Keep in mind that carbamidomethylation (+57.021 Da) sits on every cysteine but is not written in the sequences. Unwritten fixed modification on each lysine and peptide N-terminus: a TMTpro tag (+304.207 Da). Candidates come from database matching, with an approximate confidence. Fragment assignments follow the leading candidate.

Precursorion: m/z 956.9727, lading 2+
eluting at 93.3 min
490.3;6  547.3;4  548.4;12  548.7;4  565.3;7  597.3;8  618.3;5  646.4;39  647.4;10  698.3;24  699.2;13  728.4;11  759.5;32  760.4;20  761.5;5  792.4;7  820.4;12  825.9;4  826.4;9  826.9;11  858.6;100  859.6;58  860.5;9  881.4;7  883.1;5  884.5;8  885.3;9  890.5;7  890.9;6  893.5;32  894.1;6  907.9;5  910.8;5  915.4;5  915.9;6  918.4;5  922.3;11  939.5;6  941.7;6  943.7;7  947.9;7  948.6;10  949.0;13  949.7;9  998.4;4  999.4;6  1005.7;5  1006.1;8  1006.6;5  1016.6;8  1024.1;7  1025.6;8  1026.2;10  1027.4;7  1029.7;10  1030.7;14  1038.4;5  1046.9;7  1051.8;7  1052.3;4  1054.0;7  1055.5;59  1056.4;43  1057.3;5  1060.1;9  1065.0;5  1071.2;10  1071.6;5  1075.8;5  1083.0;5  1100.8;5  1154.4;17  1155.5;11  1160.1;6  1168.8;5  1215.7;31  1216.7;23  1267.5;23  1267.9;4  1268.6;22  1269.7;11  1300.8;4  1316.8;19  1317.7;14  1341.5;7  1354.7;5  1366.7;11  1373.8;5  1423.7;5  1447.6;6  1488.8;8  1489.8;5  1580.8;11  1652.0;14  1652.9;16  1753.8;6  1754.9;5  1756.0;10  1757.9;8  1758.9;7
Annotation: 490.3 is b_2; 547.3 is b_3; 597.3 is y_5; 646.4 is b_4; 647.4 is b_4 isotope; 698.3 is y_6; 699.2 is y_6 isotope; 759.5 is b_5; 760.4 is b_5 isotope; 858.6 is b_6; 859.6 is b_6 isotope; 884.5 is y_7; 915.4 is b_7; 947.9 is precursor-18^2+; 998.4 is y_8; 1029.7 is b_8; 1038.4 is y_9-17; 1055.5 is y_9; 1056.4 is y_9 isotope; 1154.4 is y_10; 1155.5 is y_10 isotope; 1215.7 is b_9; 1216.7 is b_9 isotope; 1267.5 is y_11; 1316.8 is b_10; 1317.7 is b_10 isotope; 1366.7 is y_12; 1373.8 is b_11; 1423.7 is y_13; 1488.8 is b_12; 1489.8 is b_12 isotope; 1652.0 is b_13; 1652.9 is b_13 isotope
Peptide candidates:
1) GQGVLVGNWTGDYQD - 99%
Elemental formula: C78[13C]7H126N20[15N]2O28; Calculated monoisotopic mass: 1911.9287 Da; Intensity explained: 56%; Bond coverage: 12 of 14; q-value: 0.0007; Neutral mass: 1911.931 Da

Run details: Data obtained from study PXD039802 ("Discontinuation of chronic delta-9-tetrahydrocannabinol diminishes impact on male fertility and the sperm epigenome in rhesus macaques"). Sample source (organism): Macaca mulatta. Sample details: run type: fraction series; material: seminal fluid; mixed conditions: pre-THC, moderate THC, heavy THC and post-discontinuation samples plus pooled reference. The digesting enzyme was trypsin. Instrument: Orbitrap Fusion. Fragments were measured at unit resolution, so match them within 0.5 m/z.